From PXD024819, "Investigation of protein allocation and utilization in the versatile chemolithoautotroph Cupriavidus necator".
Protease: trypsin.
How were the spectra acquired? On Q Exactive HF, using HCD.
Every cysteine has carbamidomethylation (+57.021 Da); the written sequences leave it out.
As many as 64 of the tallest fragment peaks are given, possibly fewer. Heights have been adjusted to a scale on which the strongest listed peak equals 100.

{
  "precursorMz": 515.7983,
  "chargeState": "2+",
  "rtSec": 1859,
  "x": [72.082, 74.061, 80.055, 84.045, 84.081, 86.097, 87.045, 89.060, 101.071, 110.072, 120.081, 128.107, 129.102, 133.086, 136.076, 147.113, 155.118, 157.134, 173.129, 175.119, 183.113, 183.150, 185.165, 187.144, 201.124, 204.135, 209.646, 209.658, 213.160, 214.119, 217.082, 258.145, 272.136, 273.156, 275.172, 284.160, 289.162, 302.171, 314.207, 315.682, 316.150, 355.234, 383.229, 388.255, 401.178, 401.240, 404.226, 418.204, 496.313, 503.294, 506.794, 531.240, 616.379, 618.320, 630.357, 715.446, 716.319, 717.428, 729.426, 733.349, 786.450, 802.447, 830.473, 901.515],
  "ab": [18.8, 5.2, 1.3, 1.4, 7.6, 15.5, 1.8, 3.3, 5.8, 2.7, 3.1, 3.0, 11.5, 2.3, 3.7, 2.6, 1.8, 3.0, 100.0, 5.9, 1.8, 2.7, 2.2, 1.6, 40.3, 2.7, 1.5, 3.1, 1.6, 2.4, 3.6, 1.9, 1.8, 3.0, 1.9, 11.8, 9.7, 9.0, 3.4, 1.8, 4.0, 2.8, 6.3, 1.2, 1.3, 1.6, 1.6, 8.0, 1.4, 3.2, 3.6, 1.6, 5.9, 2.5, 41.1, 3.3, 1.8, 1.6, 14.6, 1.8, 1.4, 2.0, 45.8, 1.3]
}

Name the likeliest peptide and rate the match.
{"TVTVLVENR": "99%"}

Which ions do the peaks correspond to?
72.082,immonium V
74.061,a1
84.045,immonium E-H2O
86.097,immonium L/I
173.129,a2
175.119,y1
183.113,b2-H2O
185.165,internal-VL-CO
201.124,b2
213.160,internal-VL
272.136,y2-NH3
284.160,b3-H2O
289.162,y2
302.171,b3
314.207,internal-TVL
315.682,y5 2+
383.229,b4-H2O
401.178,y3-NH3
401.240,b4
418.204,y3
496.313,b5-H2O
506.794,prec-H2O 2+
630.357,y5
729.426,y6
830.473,y7
Further peaks fit a co-eluting peptide: TDVVIVSAAR [z=2] - b2 217.082, b3 316.150, y4 404.226, y5 503.294, y6 616.379, y7 715.446